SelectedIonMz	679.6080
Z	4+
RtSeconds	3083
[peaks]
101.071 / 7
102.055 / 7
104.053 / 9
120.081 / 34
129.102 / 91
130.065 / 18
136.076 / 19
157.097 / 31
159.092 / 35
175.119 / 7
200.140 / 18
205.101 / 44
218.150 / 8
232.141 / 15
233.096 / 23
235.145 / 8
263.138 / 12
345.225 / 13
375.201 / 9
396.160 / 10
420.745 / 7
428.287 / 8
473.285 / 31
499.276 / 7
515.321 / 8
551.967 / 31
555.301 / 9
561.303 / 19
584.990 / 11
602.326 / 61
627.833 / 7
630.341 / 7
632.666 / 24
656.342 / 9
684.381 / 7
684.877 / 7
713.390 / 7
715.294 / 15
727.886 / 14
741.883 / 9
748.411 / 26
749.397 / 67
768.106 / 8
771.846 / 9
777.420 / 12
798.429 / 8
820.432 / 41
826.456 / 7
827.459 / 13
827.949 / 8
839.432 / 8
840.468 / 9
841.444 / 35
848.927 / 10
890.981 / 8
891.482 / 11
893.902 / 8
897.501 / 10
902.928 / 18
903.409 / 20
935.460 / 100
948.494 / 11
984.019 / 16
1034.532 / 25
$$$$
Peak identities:
y1 +R: 175.12
y2 +G: 232.14
y3 +L: 345.23
y4 +Q: 473.29
y5 +E: 602.33
y6 +F: 749.40
y6++: 375.20
y7 +A: 820.43
y8 +D: 935.46
y9 +V: 1034.53
y22+++: 839.43
b2 +AK: 200.14
b11++: 627.83
b12++ +I: 684.38
b14++ +GA: 748.41
b15++ +W: 841.44
b15+++: 561.30
b16++ +V: 890.98
b17++ +D: 948.49
b17+++: 632.67
b18++ +A: 984.02
b18+++: 656.34
Imm-Q: 101.07
Imm-E: 102.06
Imm-M: 104.05
Imm-F: 120.08
Imm-W: 159.09
b12++ iso1: 684.88
b16++ iso1: 891.48
Call: AKADNPRLMKEIGAWVDAFEQLGR
How sure: 99%
Elemental formula: C120H191N35O35S
Backbone bonds with an ion: 13 of 23
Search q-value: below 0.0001
Protein match: Hyalurononglucosaminidase (Amuc_0052, B2ULA9)
Position in protein: 484-507
Organism: Akkermansia muciniphila
Order not shown by the fragments: A1-K2, A3-E11, G13-A14

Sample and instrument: The biological source of the sample is Akkermansia muciniphila ATCC BAA-835. Sample conditions: strain: MucT (ATCC BAA-835); material: cells; medium: basal medium; treatment: vehicle control; time: 12 h. Digested with trypsin. Which instrument and fragmentation? Orbitrap Exploris 480 and HCD.